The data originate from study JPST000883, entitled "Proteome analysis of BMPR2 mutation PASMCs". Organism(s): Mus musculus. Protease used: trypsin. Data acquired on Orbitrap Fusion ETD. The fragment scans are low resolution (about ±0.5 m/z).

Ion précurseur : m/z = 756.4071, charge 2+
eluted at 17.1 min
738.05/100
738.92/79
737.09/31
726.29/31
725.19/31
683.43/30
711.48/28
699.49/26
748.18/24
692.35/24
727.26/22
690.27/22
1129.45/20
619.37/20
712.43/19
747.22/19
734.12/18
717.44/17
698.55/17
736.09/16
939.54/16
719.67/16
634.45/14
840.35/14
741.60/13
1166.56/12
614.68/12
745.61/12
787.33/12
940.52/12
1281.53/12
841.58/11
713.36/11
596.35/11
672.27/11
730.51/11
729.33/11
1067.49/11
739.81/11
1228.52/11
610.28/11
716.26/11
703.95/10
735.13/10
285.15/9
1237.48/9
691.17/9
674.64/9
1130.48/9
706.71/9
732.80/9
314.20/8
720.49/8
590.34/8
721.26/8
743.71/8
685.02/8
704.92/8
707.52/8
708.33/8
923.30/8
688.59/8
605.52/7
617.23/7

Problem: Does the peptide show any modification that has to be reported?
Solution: None.

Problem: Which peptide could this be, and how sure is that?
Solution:
  DESLKVDEHLAKK (confidence 99%)

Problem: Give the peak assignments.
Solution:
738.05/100 [unassigned]
738.92/79 [unassigned]
737.09/31 [unassigned]
726.29/31 [unassigned]
725.19/31 [y6]
683.43/30 [unassigned]
711.48/28 [unassigned]
699.49/26 [unassigned]
748.18/24 [unassigned]
692.35/24 [unassigned]
727.26/22 [unassigned]
690.27/22 [unassigned]
1129.45/20 [unassigned]
619.37/20 [unassigned]
712.43/19 [unassigned]
747.22/19 [parent-H2O++]
734.12/18 [unassigned]
717.44/17 [unassigned]
698.55/17 [unassigned]
736.09/16 [unassigned]
939.54/16 [y8]
719.67/16 [unassigned]
634.45/14 [y11++]
840.35/14 [y7]
741.60/13 [unassigned]
1166.56/12 [b10]
614.68/12 [unassigned]
745.61/12 [unassigned]
787.33/12 [b7]
940.52/12 [unassigned]
1281.53/12 [unassigned]
841.58/11 [unassigned]
713.36/11 [unassigned]
596.35/11 [y5]
672.27/11 [b6]
730.51/11 [unassigned]
729.33/11 [unassigned]
1067.49/11 [y9]
739.81/11 [unassigned]
1228.52/11 [unassigned]
610.28/11 [unassigned]
716.26/11 [unassigned]
703.95/10 [unassigned]
735.13/10 [unassigned]
285.15/9 [unassigned]
1237.48/9 [b11]
691.17/9 [unassigned]
674.64/9 [unassigned]
1130.48/9 [unassigned]
706.71/9 [unassigned]
732.80/9 [unassigned]
314.20/8 [unassigned]
720.49/8 [unassigned]
590.34/8 [unassigned]
721.26/8 [unassigned]
743.71/8 [unassigned]
685.02/8 [unassigned]
704.92/8 [unassigned]
707.52/8 [unassigned]
708.33/8 [unassigned]
923.30/8 [unassigned]
688.59/8 [unassigned]
605.52/7 [unassigned]
617.23/7 [unassigned]

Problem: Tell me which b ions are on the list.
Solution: b6, b7, b10 and b11.

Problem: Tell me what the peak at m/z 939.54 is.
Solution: At m/z 939.54 the ion is y8, which denotes the last 8 residues (VDEHLAKK), charge 1+.